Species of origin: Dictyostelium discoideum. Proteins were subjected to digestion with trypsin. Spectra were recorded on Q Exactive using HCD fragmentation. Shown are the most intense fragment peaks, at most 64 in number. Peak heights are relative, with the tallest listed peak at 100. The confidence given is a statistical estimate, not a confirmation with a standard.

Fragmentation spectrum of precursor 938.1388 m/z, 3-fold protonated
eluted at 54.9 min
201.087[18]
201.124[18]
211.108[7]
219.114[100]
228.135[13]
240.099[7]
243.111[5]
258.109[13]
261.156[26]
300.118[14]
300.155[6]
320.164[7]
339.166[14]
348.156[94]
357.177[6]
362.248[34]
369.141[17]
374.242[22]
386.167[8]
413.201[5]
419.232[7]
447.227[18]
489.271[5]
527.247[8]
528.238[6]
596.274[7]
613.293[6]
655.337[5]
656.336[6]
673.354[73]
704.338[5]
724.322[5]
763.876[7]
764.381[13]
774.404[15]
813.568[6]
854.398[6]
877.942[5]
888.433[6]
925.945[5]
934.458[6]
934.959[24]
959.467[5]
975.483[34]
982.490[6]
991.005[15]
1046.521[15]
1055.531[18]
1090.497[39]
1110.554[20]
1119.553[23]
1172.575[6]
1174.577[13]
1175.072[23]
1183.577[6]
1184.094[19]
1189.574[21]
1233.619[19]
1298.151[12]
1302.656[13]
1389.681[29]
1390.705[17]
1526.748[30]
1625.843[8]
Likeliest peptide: FAEVQEQLNQVHSLVDSNTPSDLNK [99%]
Molecular formula: C120H190N34O44
Monoisotopic mass: 2811.3675 Da
Matched intensity: 80%
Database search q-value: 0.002
Protein: PH domain-containing protein DDB_G0275795 (DDB_G0275795, Q1ZXL0)
Organism: Dictyostelium discoideum
Residues the ladder does not order: F1-A2, N9-Q10, P20-S21, N24-K25
Marked peaks:
201.087	int(AE)
201.124	int(SL)
219.114	b2
228.135	int(VQ)
240.099	int(QE-H2O)
243.111	int(NQ)
258.109	int(QE)
261.156	y2
300.118	int(PSD)
300.155	int(AEV)
320.164	a3
339.166	int(EVQ-H2O)
348.156	b3
357.177	int(EVQ)
374.242	y3
386.167	int(QEQ)
413.201	int(PSDL)
419.232	a4
447.227	b4
489.271	y4
527.247	int(PSDLN)
655.337	y6-H2O
656.336	y6-NH3
673.354	y6
704.338	b6
763.876	y14(2+)
764.381	y14(2+) iso1
774.404	y7
888.433	y8
925.945	y17-NH3(2+)
934.458	y17(2+)
975.483	y9
982.490	y18-NH3(2+)
991.005	y18(2+)
1046.521	y19-NH3(2+)
1090.497	y10
1110.554	b20-NH3(2+)
1119.553	y20(2+)
1174.577	y21-H2O(2+)
1175.072	y21-NH3(2+)
1183.577	y21(2+)
1189.574	y11
1302.656	y12
1389.681	y13
1526.748	y14
1625.843	y15